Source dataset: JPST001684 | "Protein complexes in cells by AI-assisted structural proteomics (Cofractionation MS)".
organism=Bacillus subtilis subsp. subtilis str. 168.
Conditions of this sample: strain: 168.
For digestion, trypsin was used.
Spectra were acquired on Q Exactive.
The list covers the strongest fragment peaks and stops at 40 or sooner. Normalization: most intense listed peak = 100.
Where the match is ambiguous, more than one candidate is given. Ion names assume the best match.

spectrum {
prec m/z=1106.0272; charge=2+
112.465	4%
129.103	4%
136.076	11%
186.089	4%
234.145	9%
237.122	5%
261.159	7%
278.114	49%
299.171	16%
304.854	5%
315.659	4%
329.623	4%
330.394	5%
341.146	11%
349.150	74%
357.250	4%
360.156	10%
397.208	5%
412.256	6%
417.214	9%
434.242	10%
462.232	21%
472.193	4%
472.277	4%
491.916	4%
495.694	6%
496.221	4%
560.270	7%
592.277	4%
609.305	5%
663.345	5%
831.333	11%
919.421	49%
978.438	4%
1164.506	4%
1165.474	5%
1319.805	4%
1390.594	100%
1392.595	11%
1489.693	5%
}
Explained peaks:
129.103  y1-18
136.076  imm(Y)
186.089  internal-NA
234.145  y2
261.159  internal-LF
278.114  b2
299.171  internal-NAI
341.146  internal-PEN
349.150  b3
360.156  internal-PFD
397.208  y3
412.256  internal-NAIL
434.242  a4
462.232  b4
560.270  y4
919.421  y7
1164.506  y9
1390.594  y11
Proposed peptide: YNAILFVPENMPFDYYSK (95%)
Molecular formula: C106H147N21O29S
Mass error: +0.2 ppm
Share of listed intensity explained: 78%
Protein match: Chaperone protein HtpG (htpG, P46208)
Organism: Bacillus subtilis
Precursor neutral mass: 2210.040 Da